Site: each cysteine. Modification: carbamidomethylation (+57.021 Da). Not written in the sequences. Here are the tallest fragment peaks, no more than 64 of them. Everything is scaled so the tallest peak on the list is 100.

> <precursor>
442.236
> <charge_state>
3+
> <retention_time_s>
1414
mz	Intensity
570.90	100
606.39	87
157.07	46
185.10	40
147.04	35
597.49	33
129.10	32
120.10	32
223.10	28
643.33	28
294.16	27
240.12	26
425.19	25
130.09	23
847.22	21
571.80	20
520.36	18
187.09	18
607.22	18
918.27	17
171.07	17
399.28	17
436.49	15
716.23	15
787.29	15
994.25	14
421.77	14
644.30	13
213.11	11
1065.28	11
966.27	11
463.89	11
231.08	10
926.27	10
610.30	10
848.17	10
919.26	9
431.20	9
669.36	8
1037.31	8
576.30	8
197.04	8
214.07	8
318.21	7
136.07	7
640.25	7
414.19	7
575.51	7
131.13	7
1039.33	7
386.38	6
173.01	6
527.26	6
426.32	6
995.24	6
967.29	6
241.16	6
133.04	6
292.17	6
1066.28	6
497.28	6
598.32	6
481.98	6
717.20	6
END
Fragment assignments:
m/z 120.10: imm. F
m/z 129.10: y1-18
m/z 147.04: y1
m/z 157.07: a2
m/z 185.10: b2
m/z 213.11: y3^2
m/z 294.16: y2
m/z 386.38: b7^2
m/z 399.28: b4 or y6^2
m/z 425.19: y3
m/z 426.32: y3+i
m/z 436.49: prec-18^3
m/z 463.89: y7^2
m/z 520.36: y8^2
m/z 570.90: y9^2
m/z 597.49: y10-18^2
m/z 606.39: y10^2
m/z 926.27: y7
Matches: {"LATIERSEMFK": "confident, 99%"}
Theoretical neutral mass: 1323.6857 Da; Explained intensity: 52%; Cleavages seen: 8 of 10; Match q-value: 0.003; Stretches of unproven order: E5-S7

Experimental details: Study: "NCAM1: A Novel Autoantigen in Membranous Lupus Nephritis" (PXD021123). Taxonomy: Homo sapiens. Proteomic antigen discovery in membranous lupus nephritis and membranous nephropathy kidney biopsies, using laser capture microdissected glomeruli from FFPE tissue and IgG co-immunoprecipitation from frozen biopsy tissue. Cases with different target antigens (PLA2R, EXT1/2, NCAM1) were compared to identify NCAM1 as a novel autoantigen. Sample conditions: material: frozen kidney biopsy tissue; extract: IgG co-immunoprecipitation (protein G beads). Enzyme: trypsin. Instrument and fragmentation method: Orbitrap Fusion Lumos, HCD. Low-resolution MS/MS; allow 0.5 m/z on fragment masses.